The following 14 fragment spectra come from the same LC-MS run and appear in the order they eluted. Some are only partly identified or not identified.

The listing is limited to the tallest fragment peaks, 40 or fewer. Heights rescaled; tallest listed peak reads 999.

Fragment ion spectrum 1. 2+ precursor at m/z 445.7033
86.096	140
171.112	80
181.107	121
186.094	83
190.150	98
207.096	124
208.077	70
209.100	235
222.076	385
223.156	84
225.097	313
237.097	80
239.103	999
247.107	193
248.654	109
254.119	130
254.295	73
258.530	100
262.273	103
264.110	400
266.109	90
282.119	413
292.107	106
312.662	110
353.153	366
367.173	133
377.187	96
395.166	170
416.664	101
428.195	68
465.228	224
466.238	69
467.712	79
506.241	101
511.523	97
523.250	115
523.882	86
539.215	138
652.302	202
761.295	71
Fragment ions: 239.103 = y2 +YG, 171.112 = b2 +IG, 466.238 = b5 +SHA, 652.302 = b7 +GE, 377.187 = b4-H2O, 264.110 = internal GSH-H2O, 282.119 = internal GSH, 395.166 = internal HAGE, 86.096 = immonium L/I
Putative peptide: IGSHAGEYG (prob. 0.45); anything else (prob. 0.55)

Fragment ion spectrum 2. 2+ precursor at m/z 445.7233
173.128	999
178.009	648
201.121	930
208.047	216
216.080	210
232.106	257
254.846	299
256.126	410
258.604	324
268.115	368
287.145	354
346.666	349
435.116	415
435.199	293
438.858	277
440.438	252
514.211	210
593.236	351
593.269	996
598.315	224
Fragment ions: 435.199 = y3 +MER, 593.269 = y5 +SA, 201.121 = b2 +SL, 173.128 = a2
Putative peptide: SLPSAMER (prob. 0.30); anything else (prob. 0.70)

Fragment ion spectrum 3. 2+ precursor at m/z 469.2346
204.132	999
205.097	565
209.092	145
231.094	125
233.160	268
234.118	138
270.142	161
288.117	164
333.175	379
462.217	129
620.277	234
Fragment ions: 333.175 = y2 +E[Carbamidomethyl]K, 462.217 = y3 +E, 620.277 = y5 +SA, 205.097 = b2 +GF, 288.117 = internal SAE
Putative peptide: GFLSAEE[Carbamidomethyl]K (prob. 0.45); GFLSAEEK[Carbamidomethyl] (prob. 0.20); GFLSAE[Carbamidomethyl]EK (prob. 0.10); anything else (prob. 0.25)
Too few site-determining ions to place the modification firmly.

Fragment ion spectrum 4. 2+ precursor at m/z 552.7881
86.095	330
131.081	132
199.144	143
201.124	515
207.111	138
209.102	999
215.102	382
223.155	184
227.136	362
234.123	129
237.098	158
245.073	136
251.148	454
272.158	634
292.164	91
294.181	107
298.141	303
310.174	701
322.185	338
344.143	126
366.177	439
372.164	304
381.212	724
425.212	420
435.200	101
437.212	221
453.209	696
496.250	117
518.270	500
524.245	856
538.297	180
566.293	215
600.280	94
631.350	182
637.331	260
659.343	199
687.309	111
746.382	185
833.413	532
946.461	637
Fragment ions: 310.174 = y2 +YK, 381.212 = y3 +A, 518.270 = y4 +H, 631.350 = y5 +L, 746.382 = y6 +D, 833.413 = y7 +S, 272.158 = b3 +SAL, 292.164 = y2-H2O, 131.081 = a2, 322.185 = internal LHA, 366.177 = internal DLH, 372.164 = internal HAY, 437.212 = internal DLHA, 453.209 = internal SDLH, 86.095 = immonium L/I
Putative peptide: SALSDLHAYK (prob. 0.99)

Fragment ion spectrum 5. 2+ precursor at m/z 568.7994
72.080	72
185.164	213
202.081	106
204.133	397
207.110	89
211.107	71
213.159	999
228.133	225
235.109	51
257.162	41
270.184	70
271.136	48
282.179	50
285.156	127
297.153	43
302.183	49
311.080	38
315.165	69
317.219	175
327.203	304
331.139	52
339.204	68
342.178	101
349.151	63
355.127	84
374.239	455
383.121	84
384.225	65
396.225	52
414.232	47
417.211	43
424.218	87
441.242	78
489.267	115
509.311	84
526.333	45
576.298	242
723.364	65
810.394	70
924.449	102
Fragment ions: -
Putative peptide: unassigned

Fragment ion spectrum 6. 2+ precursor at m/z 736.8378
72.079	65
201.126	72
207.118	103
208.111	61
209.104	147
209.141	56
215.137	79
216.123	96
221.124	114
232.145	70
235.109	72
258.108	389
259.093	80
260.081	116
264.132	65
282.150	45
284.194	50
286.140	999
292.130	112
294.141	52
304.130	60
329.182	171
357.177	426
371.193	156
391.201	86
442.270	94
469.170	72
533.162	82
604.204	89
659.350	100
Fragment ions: 533.162 = y4, 604.204 = y5 +A, 286.140 = b3 +VAD, 357.177 = b4 +A, 469.170 = y4-CH4SO, 329.182 = a4, 258.108 = internal ADA, 371.193 = internal ADAL, 72.079 = immonium V
Putative peptide: VADALTQAVAHM[Oxidation]DD (prob. 0.60); VADALTQAVAH[Oxidation]MDD (prob. 0.05); anything else (prob. 0.35)
Too few site-determining ions to place the modification firmly.

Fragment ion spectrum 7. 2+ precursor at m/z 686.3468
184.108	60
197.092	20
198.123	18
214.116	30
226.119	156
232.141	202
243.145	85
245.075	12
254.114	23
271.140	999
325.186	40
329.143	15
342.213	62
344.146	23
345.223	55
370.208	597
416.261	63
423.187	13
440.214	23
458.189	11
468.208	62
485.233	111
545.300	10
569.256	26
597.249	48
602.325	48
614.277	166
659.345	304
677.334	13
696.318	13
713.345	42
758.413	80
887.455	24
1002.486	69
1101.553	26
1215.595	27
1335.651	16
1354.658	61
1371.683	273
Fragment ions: 232.141 = y2 +GR, 345.223 = y3 +L, 416.261 = y4 +A, 545.300 = y5 +E, 602.325 = y6 +G, 659.345 = y7 +G, 758.413 = y8 +V, 887.455 = y9 +E, 1002.486 = y10 +D, 1101.553 = y11 +V, 1215.595 = y12 +N, 271.140 = b2 +[Carbamidomethyl]-VN, 370.208 = b3 +V, 485.233 = b4 +D, 614.277 = b5 +E, 713.345 = b6 +V, 254.114 = b2-NH3, 468.208 = b4-NH3, 597.249 = b5-NH3, 696.318 = b6-NH3, 243.145 = a2, 342.213 = a3, 677.334 = prec-H2O++, 1371.683 = prec, 214.116 = internal NV, 245.075 = internal DE, 329.143 = internal NVD, 344.146 = internal VDE, 458.189 = internal NVDE
Putative peptide: [Carbamidomethyl]-VNVDEVGGEALGR (prob. 0.85); anything else (prob. 0.15)

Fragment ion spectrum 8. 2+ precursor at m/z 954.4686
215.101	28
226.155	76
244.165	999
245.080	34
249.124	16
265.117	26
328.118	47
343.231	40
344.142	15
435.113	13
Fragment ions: 244.165 = y2 +PK, 265.117 = b2 +YT, 226.155 = y2-H2O
Putative peptide: YTGSTYRVGETYERPK via the M+1 peak (prob. 0.55); anything else (prob. 0.45)

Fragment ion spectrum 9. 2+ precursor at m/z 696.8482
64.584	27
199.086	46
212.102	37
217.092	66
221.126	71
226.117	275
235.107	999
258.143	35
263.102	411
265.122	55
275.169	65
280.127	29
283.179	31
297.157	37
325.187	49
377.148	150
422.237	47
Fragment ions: 275.169 = y2 +QK, 422.237 = y3 +F, 263.102 = b2 +DF, 377.148 = b3 +N, 258.143 = y2-NH3, 235.107 = a2, 212.102 = internal NP, 226.117 = internal PQ, 325.187 = internal PQV
Putative peptide: DFNPQVQAAFQK (prob. 0.50); anything else (prob. 0.50)

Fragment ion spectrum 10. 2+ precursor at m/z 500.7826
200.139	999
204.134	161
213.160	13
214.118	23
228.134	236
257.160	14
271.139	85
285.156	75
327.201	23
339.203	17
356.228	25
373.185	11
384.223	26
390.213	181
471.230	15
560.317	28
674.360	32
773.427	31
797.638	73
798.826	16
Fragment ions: 204.134 = y2 +GK, 390.213 = y3 +W, 560.317 = y5 +GL, 674.360 = y6 +N, 773.427 = y7 +V, 228.134 = b2 +[Carbamidomethyl]-GL, 327.201 = b3 +V, 373.185 = y3-NH3, 200.139 = a2, 213.160 = internal LV, 214.118 = internal VN, 271.139 = internal VNG, 285.156 = internal NGL, 384.223 = internal LVNG, 471.230 = internal NGLW
Putative peptide: [Carbamidomethyl]-GLVNGLWGK (prob. 0.70); anything else (prob. 0.30)

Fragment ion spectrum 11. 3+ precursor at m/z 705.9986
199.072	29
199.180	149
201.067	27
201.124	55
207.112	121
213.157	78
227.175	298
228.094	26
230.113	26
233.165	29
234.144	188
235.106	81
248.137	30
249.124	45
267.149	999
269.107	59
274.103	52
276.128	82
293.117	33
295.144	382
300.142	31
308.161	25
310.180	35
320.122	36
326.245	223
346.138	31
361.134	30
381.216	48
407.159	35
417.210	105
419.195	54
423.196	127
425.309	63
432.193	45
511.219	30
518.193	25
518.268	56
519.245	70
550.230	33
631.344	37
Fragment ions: 310.180 = y2 +YK, 381.216 = y3 +A, 518.268 = y4 +H, 631.344 = y5 +L, 417.210 = y7++ +SD, 269.107 = b2 +HM, 550.230 = b10++, 432.193 = b8-H2O++
Putative peptide: HMDDLPTAMSALSDLHAYK (prob. 0.70); anything else (prob. 0.30)

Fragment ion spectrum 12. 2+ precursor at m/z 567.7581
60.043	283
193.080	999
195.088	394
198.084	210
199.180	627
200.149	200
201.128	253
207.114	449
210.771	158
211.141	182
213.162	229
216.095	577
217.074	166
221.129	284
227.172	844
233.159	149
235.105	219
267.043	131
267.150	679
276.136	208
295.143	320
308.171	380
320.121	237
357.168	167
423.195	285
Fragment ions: 193.080 = y2 +SS, 295.143 = b2 +FF, 423.195 = b3 +Q, 267.150 = a2, 60.043 = immonium S
Putative peptide: FFQSFGDLSS (prob. 0.35); anything else (prob. 0.65)

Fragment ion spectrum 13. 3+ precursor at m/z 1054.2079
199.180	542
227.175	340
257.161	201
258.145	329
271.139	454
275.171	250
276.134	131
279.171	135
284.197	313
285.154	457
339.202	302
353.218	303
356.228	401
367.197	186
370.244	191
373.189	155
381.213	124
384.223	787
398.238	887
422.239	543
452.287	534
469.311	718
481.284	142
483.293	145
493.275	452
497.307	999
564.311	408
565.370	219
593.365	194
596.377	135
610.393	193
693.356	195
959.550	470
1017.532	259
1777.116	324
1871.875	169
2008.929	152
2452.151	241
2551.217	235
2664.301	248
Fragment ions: 275.171 = y2 +QK, 422.239 = y3 +F, 493.275 = y4 +A, 564.311 = y5 +A, 693.356 = y6 +Q[Deamidated], 1017.532 = y9 +PQV, 1871.875 = y16, 2008.929 = y17 +H, 2452.151 = y21, 2551.217 = y22 +V, 2664.301 = y23 +L, 227.175 = b2 +LL, 284.197 = b3 +G, 398.238 = b4 +N, 497.307 = b5 +V, 610.393 = b6 +L, 257.161 = y2-H2O, 258.145 = y2-NH3, 381.213 = b4-NH3, 593.365 = b6-NH3, 199.180 = a2, 370.244 = a4, 469.311 = a5, 271.139 = internal GNV, 276.134 = internal FQ, 285.154 = internal LGN, 373.189 = internal LVC[Carbamidomethyl], 384.223 = internal LGNV
Putative peptide: LLGNVLVC[Carbamidomethyl]VLAHHFGHDFNPQVQ[Deamidated]AAFQK (prob. 0.95)

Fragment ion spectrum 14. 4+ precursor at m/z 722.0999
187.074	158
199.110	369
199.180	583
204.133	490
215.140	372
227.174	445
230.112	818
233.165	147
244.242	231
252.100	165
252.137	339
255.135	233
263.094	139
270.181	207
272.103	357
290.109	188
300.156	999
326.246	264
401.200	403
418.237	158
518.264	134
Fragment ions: 518.264 = y4, 187.074 = b2 +DA, 300.156 = b3 +L, 401.200 = b4 +T
Putative peptide: DALTQAVAHMDDLPTAMSALSDLHAYK (prob. 0.40); anything else (prob. 0.60)

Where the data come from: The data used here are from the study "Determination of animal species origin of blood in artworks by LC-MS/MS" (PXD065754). The study identifies species-specific tryptic peptides of blood proteins from seven animal species (cat, cow, dog, goose, hen, human, pig) to determine the animal origin of blood used in artworks. Reference blood samples, model blood coatings and samples from lacquer artworks were digested and analysed by LC-MS/MS. Reference samples were each measured three times. Protease for the digest: trypsin. The instrument was timsTOF HT.